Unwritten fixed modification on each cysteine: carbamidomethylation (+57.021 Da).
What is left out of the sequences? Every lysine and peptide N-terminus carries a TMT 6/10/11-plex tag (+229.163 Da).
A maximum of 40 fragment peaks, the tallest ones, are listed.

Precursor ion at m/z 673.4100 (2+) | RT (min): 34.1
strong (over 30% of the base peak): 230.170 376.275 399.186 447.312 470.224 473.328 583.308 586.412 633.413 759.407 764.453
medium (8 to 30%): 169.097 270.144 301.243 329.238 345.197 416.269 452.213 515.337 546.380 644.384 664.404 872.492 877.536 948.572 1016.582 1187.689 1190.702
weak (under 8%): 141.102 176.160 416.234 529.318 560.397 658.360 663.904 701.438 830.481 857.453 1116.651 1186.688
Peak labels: 376.28: y1 +K, 560.40: y3 +AL, 345.20: b1 +D, 416.23: b2 +A, 529.32: b3 +L, 658.36: b4 +E, 857.45: b6 +QA, 664.40: parent-H2O^2, 230.17: whole tag
Proposed sequence: DALEQALK
Posterior probability: 90%
Formula: C54[13C]8H106N12[15N]2O18 | Monoisotopic mass: 1344.8019 Da | Precursor error: +2.7 ppm | Share of listed intensity explained: 16% | Bonds covered: 7 of 7 | Organism: Oceanidesulfovibrio marinus | Order not fixed by the main ion series: none
Further peaks fit a co-eluting peptide: VSVEDIPK, 2+, precursor 672.91. Ions: 416.27: b2, 473.33: y2, 515.34: b3, 586.41: y3, 644.38: b4, 701.44: y4, 759.41: b5, 830.48: y5, 872.49: b6, 1016.58: y7

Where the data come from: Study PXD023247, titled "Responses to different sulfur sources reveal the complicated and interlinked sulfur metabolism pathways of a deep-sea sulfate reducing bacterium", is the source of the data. Derived from Oceanidesulfovibrio marinus. The sample: run type: fraction series; strain: CS1; material: cells. The proteins underwent trypsin digestion. Spectra from Q Exactive Plus, fragmentation method HCD.